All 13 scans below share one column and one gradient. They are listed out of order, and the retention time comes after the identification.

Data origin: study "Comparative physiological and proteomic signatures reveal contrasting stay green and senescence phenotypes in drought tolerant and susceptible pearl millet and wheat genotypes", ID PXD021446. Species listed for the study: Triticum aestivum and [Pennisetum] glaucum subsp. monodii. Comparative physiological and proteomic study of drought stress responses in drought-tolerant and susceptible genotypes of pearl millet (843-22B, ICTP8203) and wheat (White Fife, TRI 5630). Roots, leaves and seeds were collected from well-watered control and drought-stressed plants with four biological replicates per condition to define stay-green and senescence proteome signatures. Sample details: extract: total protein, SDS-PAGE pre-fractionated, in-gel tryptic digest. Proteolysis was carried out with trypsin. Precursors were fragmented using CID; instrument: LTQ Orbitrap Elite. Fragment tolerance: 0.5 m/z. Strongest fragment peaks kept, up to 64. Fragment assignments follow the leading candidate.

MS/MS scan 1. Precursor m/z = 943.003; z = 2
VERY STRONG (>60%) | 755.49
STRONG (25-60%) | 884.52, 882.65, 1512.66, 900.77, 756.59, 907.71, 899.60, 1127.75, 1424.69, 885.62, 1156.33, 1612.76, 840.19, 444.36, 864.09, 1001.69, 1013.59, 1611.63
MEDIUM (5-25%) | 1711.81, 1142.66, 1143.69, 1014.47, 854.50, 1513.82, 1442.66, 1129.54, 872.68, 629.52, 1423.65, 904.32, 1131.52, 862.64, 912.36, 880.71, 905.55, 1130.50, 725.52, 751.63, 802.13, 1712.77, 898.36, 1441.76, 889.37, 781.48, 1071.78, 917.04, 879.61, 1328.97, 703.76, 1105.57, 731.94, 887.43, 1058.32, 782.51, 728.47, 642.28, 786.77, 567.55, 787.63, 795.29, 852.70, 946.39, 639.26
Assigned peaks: 444.36 [y4]; 642.28 [b6]; 755.49 [y7]; 756.59 [y7+i]; 854.50 [b8-H2O]; 884.52 [y8]; 885.62 [y8+i]; 1013.59 [y9]; 1142.66 [y10]; 1423.65 [b13-H2O]; 1424.69 [b13-NH3]; 1441.76 [b13]; 1512.66 [b14]; 1513.82 [b14+i]
Peptide: [+42.0106]-ATIVNTTEEEPTLAVVR
P(correct): 0.99
Retention time: 95.0 min

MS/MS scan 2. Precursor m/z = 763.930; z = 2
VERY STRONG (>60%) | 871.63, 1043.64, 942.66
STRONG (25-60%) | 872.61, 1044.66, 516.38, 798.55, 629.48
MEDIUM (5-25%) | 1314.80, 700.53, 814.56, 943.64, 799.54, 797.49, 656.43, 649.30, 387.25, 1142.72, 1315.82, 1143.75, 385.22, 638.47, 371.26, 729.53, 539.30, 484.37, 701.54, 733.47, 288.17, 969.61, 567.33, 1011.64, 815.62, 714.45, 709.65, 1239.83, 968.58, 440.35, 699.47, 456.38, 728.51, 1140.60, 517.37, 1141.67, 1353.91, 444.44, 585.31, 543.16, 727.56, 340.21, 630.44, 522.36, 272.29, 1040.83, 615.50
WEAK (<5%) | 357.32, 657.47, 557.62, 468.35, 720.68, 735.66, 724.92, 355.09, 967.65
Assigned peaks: 288.17 [y2]; 357.32 [a4]; 385.22 [b4]; 387.25 [y3]; 456.38 [a5]; 484.37 [b5]; 516.38 [y4]; 517.37 [y4+i]; 522.36 [y10²⁺]; 567.33 [b6-H2O]; 585.31 [b6]; 629.48 [y5]; 630.44 [y5+i]; 638.47 [b7-H2O]; 656.43 [b7]; 657.47 [b7+i]; 700.53 [y6]; 701.54 [y6+i]; 714.45 [y14²⁺]; 797.49 [y7-NH3]; 814.56 [y7]; 815.62 [y7+i]; 871.63 [y8]; 872.61 [y8+i]; 942.66 [y9]; 943.64 [y9+i]; 1011.64 [b11]; 1043.64 [y10]; 1044.66 [y10+i]; 1140.60 [b12]; 1142.72 [y11]; 1143.75 [y11+i]; 1314.80 [y13]; 1315.82 [y13+i]
Peptide: VIGDVTAGNALEVLR
P(correct): 0.99
Retention time: 87.2 min

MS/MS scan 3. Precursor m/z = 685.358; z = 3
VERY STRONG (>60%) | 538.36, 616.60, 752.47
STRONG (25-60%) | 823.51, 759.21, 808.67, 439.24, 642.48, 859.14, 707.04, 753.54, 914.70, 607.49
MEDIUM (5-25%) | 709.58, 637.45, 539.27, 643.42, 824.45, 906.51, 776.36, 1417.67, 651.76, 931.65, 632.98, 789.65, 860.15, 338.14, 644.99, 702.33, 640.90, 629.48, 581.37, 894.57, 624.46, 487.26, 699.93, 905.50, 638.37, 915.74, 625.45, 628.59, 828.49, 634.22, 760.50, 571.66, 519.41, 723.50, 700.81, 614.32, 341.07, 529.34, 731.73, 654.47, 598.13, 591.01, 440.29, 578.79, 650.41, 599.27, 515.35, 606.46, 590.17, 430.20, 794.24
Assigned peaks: 338.14 [y2]; 439.24 [y3]; 440.29 [y3+i]; 538.36 [y4]; 539.27 [y4+i]; 598.13 [y11²⁺]; 607.49 [b13-H2O²⁺]; 616.60 [b13²⁺]; 624.46 [b7-H2O or y12-H2O²⁺]; 637.45 [y5]; 638.37 [y5+i]; 642.48 [b7]; 643.42 [b7+i]; 651.76 [b14²⁺]; 707.04 [y13²⁺]; 709.58 [b15²⁺]; 752.47 [y6]; 753.54 [y6+i]; 759.21 [b16²⁺]; 789.65 [b8]; 808.67 [b17²⁺]; 823.51 [y7]; 824.45 [y7+i]; 828.49 [y16²⁺]; 859.14 [b18²⁺]; 894.57 [y8]; 905.50 [y18-H2O²⁺]; 914.70 [y18²⁺]; 931.65 [b10 or b19-H2O²⁺]; 1417.67 [b15]
Peptide: LLATSGVFAADNAADVVTYR
P(correct): 0.99
Retention time: 89.2 min

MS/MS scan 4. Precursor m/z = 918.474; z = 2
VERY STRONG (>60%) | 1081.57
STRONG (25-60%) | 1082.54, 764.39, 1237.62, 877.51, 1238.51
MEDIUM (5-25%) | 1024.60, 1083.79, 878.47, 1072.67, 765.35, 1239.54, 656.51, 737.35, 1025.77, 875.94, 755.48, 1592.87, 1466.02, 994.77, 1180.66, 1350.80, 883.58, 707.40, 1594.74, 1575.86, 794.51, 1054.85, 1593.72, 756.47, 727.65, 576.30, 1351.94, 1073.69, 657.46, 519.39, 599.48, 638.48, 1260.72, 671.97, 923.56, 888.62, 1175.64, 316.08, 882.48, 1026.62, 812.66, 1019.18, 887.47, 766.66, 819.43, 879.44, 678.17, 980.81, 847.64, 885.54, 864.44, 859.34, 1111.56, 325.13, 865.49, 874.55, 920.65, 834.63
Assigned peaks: 519.39 [y4]; 576.30 [y5]; 599.48 [b6]; 638.48 [b7-H2O]; 656.51 [b7]; 657.46 [b7+i]; 707.40 [y6]; 737.35 [b8-H2O]; 755.48 [b8]; 756.47 [b8+i]; 764.39 [y7]; 765.35 [y7+i]; 794.51 [b9-H2O]; 812.66 [b9]; 877.51 [y8]; 878.47 [y8+i]; 1024.60 [y9]; 1025.77 [y9+i]; 1072.67 [b11]; 1073.69 [b11+i]; 1081.57 [y10]; 1082.54 [y10+i]; 1111.56 [b12-H2O]; 1180.66 [y11]; 1237.62 [y12]; 1238.51 [y12+i]; 1260.72 [b13]; 1350.80 [y13]; 1351.94 [y13+i]; 1575.86 [b16-NH3]; 1592.87 [b16]; 1593.72 [b16+i]
Peptide: AVGEELGVGFLGMGFQPK
P(correct): 0.99
Retention time: 100.2 min

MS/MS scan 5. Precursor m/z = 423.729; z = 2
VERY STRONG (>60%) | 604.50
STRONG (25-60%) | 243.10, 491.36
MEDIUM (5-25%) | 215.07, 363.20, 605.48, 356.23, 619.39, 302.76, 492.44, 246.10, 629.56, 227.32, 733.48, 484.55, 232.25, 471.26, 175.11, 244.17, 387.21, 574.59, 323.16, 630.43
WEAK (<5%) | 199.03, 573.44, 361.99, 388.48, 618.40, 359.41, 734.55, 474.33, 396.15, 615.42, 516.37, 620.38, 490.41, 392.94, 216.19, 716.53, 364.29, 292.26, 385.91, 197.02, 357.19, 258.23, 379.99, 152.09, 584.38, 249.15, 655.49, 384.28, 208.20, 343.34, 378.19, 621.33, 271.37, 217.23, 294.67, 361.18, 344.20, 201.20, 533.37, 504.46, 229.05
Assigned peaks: 175.11 [y1]; 215.07 [a2 or y2-NH3]; 232.25 [y2]; 243.10 [b2]; 246.10 [y4²⁺]; 302.76 [y5²⁺]; 356.23 [b3]; 357.19 [b3+i]; 363.20 [y3]; 364.29 [y3+i]; 474.33 [y4-NH3]; 491.36 [y4]; 492.44 [y4+i]; 604.50 [y5]; 605.48 [y5+i]; 615.42 [b5]; 655.49 [b6-NH3]; 733.48 [y6]
Peptide: LELQMGR
P(correct): 0.90
Not ruled out: IELQMGR, probability 0.05
The sequence fits with Ile and with Leu.
Retention time: 63.6 min

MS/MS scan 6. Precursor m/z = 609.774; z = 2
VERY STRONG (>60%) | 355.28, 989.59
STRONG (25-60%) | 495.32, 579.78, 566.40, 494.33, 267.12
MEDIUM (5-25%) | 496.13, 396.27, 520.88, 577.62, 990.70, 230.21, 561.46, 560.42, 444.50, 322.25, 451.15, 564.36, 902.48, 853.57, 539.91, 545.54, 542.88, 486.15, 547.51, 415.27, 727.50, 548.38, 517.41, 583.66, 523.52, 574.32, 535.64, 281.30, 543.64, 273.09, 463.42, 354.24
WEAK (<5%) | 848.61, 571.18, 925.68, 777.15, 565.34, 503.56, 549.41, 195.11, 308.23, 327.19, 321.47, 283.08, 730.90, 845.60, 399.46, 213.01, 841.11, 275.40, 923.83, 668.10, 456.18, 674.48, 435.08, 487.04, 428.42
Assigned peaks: 230.21 [b2]; 322.25 [y2]; 327.19 [b3]; 396.27 [y6²⁺]; 428.42 [b4]; 451.15 [y3]; 495.32 [y8²⁺]; 566.40 [y4]; 989.59 [y8]; 990.70 [y8+i]
Peptide: TQPTPQDEM[+15.9949]R
P(correct): 0.98
Retention time: 41.3 min

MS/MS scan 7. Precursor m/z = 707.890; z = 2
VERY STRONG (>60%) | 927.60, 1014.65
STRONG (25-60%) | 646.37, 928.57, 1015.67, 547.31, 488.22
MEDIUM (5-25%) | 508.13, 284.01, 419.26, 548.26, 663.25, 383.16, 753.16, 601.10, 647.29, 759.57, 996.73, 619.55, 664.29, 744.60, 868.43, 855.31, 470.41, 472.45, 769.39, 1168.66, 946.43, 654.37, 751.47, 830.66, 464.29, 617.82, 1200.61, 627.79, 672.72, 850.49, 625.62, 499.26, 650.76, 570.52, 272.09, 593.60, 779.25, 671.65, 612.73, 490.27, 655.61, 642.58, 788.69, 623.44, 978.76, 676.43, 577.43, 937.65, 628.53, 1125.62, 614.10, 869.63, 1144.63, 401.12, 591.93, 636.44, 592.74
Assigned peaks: 272.09 [y2]; 383.16 [b4-H2O]; 419.26 [y3]; 464.29 [y9²⁺]; 488.22 [b5]; 490.27 [y4]; 547.31 [y5]; 591.93 [y12-H2O²⁺]; 601.10 [y12²⁺]; 646.37 [y6]; 647.29 [y6+i]; 751.47 [b8-H2O]; 759.57 [y7]; 769.39 [b8]; 850.49 [b9-H2O]; 868.43 [b9]; 869.63 [b9+i]; 927.60 [y9]; 928.57 [y9+i]; 1014.65 [y10]; 1015.67 [y10+i]; 1125.62 [b12-H2O]; 1200.61 [y12]
Peptide: DVSVSPAIVGAFPR
P(correct): 0.99
Retention time: 89.5 min

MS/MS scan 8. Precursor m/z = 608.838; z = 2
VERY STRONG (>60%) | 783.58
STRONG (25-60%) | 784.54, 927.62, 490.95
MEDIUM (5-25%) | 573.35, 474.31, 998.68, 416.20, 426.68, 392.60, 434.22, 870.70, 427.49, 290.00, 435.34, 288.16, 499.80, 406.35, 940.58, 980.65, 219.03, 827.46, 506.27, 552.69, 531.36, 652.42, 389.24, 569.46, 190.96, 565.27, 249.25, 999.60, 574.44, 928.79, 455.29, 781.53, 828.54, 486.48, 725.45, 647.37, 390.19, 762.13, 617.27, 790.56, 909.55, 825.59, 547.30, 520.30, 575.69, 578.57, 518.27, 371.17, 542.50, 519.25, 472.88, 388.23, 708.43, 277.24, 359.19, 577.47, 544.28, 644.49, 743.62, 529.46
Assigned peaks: 219.03 [b2]; 288.16 [y2]; 290.00 [b3]; 392.60 [y7²⁺]; 406.35 [a5]; 416.20 [b5-H2O]; 434.22 [b5]; 474.31 [y4]; 499.80 [y10²⁺]; 531.36 [b6]; 573.35 [y5]; 574.44 [y5+i]; 644.49 [b7]; 725.45 [b8-H2O]; 743.62 [b8]; 783.58 [y7]; 784.54 [y7+i]; 870.70 [y8]; 909.55 [y9-H2O]; 927.62 [y9]; 928.79 [y9+i]; 980.65 [y10-H2O]; 998.68 [y10]; 999.60 [y10+i]
Peptide: AFAGSPIVGEIR
P(correct): 0.99
Retention time: 75.2 min

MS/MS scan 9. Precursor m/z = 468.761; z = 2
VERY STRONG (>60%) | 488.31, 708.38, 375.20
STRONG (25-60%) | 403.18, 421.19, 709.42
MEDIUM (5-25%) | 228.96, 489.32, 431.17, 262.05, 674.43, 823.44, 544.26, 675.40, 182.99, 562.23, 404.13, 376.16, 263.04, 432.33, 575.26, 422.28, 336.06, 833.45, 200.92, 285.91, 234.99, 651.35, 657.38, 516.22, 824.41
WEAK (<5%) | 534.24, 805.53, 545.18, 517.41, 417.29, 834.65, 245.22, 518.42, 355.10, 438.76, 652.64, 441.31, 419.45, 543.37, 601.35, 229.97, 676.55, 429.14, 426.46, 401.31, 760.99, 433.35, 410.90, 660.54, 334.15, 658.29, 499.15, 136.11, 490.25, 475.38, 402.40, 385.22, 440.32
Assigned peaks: 136.11 [Y immonium]; 228.96 [b2]; 262.05 [y2]; 375.20 [y3]; 376.16 [y3+i]; 403.18 [y7-H2O²⁺]; 421.19 [a4]; 431.17 [b4-H2O]; 488.31 [y4]; 489.32 [y4+i]; 534.24 [a5]; 544.26 [b5-H2O]; 545.18 [b5-H2O+i]; 562.23 [b5]; 651.35 [y5]; 657.38 [b6-H2O]; 658.29 [b6-H2O+i]; 708.38 [y6]; 709.42 [y6+i]; 823.44 [y7]; 824.41 [y7+i]
Peptide: LDGYLLSR
P(correct): 0.99
Retention time: 72.4 min

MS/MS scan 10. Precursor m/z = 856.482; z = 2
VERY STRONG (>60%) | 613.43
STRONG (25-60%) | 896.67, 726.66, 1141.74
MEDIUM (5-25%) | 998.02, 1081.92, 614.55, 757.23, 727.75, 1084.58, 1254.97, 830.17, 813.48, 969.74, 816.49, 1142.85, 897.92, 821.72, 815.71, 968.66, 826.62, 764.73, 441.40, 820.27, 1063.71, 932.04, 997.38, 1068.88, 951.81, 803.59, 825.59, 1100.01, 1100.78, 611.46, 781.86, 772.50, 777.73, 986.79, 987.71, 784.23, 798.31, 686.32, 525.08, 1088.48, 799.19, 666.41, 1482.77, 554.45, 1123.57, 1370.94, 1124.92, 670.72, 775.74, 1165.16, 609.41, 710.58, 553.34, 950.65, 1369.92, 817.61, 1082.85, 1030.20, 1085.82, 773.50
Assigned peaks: 441.40 [b4-NH3]; 553.34 [b5-H2O]; 554.45 [b5-NH3]; 611.46 [b6-NH3]; 613.43 [y5]; 614.55 [y5+i]; 726.66 [y6]; 727.75 [y6+i]; 816.49 [b8]; 817.61 [b8+i]; 821.72 [y7-H2O]; 896.67 [y8]; 968.66 [b10-H2O]; 986.79 [b10]; 1084.58 [y10]; 1141.74 [y11]; 1142.85 [y11+i]; 1254.97 [y12]; 1369.92 [y13]
Peptide: QTLDLGSTGLLPLEVR
P(correct): 0.99
Retention time: 97.7 min

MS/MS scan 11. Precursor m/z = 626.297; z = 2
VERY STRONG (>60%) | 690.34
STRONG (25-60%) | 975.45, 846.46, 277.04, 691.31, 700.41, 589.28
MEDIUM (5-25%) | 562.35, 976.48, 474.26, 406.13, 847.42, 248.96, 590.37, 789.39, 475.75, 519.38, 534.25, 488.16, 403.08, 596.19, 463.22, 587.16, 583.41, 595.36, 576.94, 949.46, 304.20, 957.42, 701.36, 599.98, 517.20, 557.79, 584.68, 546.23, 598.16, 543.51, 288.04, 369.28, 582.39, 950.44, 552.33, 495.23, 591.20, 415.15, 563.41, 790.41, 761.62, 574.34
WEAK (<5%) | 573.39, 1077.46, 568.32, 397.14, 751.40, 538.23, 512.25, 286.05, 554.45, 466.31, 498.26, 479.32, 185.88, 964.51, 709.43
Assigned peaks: 248.96 [a2]; 277.04 [b2]; 304.20 [y2]; 403.08 [y3]; 406.13 [b3]; 463.22 [b4]; 474.26 [y4]; 488.16 [y9²⁺]; 534.25 [a5]; 562.35 [b5]; 563.41 [b5+i]; 589.28 [y5]; 690.34 [y6]; 691.31 [y6+i]; 789.39 [y7]; 790.41 [y7+i]; 846.46 [y8]; 847.42 [y8+i]; 957.42 [y9-H2O]; 975.45 [y9]; 976.48 [y9+i]; 1077.46 [b10]
Peptide: FEEGVTDAVER
P(correct): 0.99
Retention time: 64.1 min

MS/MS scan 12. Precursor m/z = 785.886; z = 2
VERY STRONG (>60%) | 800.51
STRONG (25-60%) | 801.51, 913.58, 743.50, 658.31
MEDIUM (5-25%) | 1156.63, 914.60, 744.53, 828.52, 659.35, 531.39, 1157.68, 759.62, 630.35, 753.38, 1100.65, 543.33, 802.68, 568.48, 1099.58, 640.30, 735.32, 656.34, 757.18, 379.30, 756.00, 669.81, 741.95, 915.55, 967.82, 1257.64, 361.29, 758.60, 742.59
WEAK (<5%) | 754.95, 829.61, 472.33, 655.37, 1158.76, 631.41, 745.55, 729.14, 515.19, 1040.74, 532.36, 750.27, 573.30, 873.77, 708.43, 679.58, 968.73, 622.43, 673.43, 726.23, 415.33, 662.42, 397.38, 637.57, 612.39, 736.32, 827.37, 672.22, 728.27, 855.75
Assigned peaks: 361.29 [y2]; 397.38 [b4-H2O]; 415.33 [b4]; 472.33 [b5]; 531.39 [y4]; 532.36 [y4+i]; 630.35 [a6]; 640.30 [b6-H2O]; 658.31 [b6]; 659.35 [b6+i]; 743.50 [y6]; 744.53 [y6+i]; 753.38 [b7-H2O]; 800.51 [y7]; 801.51 [y7+i]; 828.52 [b8]; 829.61 [b8+i]; 913.58 [y8]; 914.60 [y8+i]; 1099.58 [y9]; 1156.63 [y10]; 1157.68 [y10+i]; 1257.64 [y11]
Peptide: DPTTGWIGPDGLWR
P(correct): 0.99
Retention time: 100.8 min

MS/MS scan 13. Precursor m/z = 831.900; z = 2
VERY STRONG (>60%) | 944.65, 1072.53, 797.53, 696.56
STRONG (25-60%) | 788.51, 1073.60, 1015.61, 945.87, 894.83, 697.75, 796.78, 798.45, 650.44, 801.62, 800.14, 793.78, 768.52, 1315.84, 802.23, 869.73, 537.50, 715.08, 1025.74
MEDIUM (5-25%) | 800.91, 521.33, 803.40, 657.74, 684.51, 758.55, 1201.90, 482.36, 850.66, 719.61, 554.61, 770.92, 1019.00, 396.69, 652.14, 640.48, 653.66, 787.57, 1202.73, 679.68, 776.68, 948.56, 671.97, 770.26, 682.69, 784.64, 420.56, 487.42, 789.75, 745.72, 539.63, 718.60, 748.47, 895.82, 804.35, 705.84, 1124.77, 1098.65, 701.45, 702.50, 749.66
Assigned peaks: 521.33 [y4]; 650.44 [y5]; 701.45 [b7-H2O]; 715.08 [y12²⁺]; 719.61 [b7]; 758.55 [y13²⁺]; 797.53 [y6]; 798.45 [y6+i]; 944.65 [y7]; 1015.61 [y8]; 1072.53 [y9]; 1073.60 [y9+i]; 1201.90 [y10]; 1202.73 [y10+i]; 1315.84 [y11]
Peptide: FSLNEGAFFEQFAR
P(correct): 0.99
Retention time: 100.2 min